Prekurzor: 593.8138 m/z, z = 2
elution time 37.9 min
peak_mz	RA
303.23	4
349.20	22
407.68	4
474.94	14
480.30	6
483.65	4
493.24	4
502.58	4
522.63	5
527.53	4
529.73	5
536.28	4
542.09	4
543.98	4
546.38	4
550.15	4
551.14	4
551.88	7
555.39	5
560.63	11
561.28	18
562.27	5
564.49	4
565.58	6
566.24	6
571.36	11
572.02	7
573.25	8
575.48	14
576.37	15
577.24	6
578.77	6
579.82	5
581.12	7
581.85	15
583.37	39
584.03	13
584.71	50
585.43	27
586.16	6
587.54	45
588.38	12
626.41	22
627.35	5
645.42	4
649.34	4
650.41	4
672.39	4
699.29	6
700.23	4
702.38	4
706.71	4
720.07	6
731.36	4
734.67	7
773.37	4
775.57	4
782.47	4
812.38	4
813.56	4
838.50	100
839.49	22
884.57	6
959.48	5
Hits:
1. YGQPDPLLQR, 0.98
Molecular formula: C53H83N15O16
Monoisotopic mass: 1185.6142 Da
Mass error: -1.0 ppm
Bonds covered: 3 of 9
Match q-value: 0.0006
Protein match: Vacuolar protein sorting 13D (Vps13d, B1ART2)
Residues: 1953-1962
Observed mass: 1185.613 Da
Residues the ladder does not order: Y1-Q3, P4-D5, P6-L8, Q9-R10
Explained peaks:
| m/z | ion |
|---|---|
| 303.23 | y2 |
| 626.41 | y5 |
| 838.50 | y7 |
| 349.20 | b3 |
| 561.28 | b5 |
| 884.57 | b8 |
| 474.94 | y8-H2O++ |
| 584.71 | parent-H2O++ |
| 562.27 | b5 M+1 |
| 627.35 | y5 M+1 |
| 839.49 | y7 M+1 |

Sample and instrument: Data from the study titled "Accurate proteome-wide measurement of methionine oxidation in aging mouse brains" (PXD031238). Organism(s): Mus musculus. Recorded for this sample: strain: C57BL/6; material: brain cortex. Digest: trypsin. Fragment spectra were generated by CID and measured on Orbitrap Fusion Lumos. Fragment tolerance: 0.5 m/z.